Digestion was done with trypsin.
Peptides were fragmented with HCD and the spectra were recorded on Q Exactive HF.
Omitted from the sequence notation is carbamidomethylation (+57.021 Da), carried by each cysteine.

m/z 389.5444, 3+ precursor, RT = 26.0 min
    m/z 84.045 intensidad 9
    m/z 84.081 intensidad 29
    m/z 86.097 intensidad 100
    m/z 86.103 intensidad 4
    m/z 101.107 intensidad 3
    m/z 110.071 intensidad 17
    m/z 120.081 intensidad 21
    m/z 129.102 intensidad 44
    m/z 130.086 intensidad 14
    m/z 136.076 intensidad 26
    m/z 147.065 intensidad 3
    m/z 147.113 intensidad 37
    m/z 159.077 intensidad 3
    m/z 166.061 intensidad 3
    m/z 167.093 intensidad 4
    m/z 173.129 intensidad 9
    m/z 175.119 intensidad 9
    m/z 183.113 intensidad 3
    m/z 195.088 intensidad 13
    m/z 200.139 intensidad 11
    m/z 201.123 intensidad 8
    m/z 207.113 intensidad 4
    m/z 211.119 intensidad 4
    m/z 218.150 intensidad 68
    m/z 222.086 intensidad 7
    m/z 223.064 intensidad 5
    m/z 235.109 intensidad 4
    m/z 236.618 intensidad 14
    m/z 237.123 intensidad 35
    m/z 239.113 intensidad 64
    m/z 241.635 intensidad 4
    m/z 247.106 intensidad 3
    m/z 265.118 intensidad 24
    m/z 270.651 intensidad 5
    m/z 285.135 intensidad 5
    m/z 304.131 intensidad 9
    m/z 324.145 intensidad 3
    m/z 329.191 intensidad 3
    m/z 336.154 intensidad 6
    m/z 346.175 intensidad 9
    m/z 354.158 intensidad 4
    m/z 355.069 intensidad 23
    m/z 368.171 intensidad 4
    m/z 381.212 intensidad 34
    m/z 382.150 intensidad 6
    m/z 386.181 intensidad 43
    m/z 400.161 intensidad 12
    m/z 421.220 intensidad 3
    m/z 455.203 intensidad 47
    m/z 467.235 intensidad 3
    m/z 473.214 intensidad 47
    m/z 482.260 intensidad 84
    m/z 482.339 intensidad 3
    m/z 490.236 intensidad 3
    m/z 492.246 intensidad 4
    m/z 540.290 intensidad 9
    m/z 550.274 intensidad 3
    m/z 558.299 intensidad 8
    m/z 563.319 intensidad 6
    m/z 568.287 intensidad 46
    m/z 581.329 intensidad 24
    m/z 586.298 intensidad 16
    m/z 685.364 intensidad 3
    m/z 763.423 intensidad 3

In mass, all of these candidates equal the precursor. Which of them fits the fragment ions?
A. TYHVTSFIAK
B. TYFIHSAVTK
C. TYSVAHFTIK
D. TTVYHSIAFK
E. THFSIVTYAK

E
Matched b and y ions stand at 3 for A, 2 for B, 2 for C, 2 for D and 11 for E.

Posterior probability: 99%
Peak assignments:
* 147.11 = y1
* 218.15 = y2
* 381.21 = y3
* 482.26 = y4
* 241.64 = y4^2
* 581.33 = y5
* 239.11 = b2
* 386.18 = b3
* 473.21 = b4
* 586.30 = b5
* 685.36 = b6
* 129.10 = y1-H2O
* 130.09 = y1-NH3
* 200.14 = y2-H2O
* 201.12 = y2-NH3
* 563.32 = y5-H2O
* 368.17 = b3-H2O
* 455.20 = b4-H2O
* 568.29 = b5-H2O
* 211.12 = a2
* 558.30 = a5
* 207.11 = internal FS-CO
* 235.11 = internal FS
* 237.12 = internal TY-CO
* 247.11 = internal TY-H2O
* 265.12 = internal TY
* 285.14 = internal HF
* 336.15 = internal TYA
* 84.08 = imm(K-NH3)
* 86.10 = imm(L/I)
* 101.11 = imm(K)
* 110.07 = imm(H)
* 120.08 = imm(F)
* 136.08 = imm(Y)